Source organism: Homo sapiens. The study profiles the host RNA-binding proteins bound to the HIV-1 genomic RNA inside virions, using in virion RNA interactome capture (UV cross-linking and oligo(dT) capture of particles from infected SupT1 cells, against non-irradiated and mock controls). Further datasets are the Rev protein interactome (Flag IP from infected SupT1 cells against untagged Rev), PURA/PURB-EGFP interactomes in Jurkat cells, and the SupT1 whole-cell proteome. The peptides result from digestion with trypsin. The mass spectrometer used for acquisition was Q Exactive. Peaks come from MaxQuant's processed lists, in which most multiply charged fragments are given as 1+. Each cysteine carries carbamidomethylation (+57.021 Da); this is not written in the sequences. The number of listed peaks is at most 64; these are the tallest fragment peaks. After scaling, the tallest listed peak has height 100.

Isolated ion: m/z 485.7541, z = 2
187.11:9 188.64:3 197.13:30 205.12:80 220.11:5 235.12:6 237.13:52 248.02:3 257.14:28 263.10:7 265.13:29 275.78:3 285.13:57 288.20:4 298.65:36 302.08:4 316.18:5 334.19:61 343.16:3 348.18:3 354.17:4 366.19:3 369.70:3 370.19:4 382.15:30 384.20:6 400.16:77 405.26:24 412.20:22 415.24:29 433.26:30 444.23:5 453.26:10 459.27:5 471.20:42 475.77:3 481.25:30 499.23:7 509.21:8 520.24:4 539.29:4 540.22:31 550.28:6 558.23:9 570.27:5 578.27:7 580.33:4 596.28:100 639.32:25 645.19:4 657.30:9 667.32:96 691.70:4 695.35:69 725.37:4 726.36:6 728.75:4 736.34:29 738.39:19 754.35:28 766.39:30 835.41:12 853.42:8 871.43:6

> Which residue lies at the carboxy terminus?
Valine, written V.

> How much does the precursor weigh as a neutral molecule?
Evaluating 2 × (m/z − 1.00728) gives 969.494 Da.

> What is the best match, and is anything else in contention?
* VPVHFDASV - 0.98

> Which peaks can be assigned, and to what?
y2 at 205.12 | y8 at 871.43 | b2 at 197.13 | b4 at 433.26 | b5 at 580.33 | b6 at 695.35 | b6^2 at 348.18 | b7 at 766.39 | b8 at 853.42 | y2-H2O at 187.11 | y5-H2O at 520.24 | y6-H2O at 657.30 | b4-H2O at 415.24 | b8-H2O at 835.41 | a4 at 405.26 | a7 at 738.39 | int PVH at 334.19 | int VHF at 384.20 | int HFD at 400.16 | int HFDA at 471.20 | int VHFD at 499.23 | int PVHFD at 596.28 | int PVHFDA at 667.32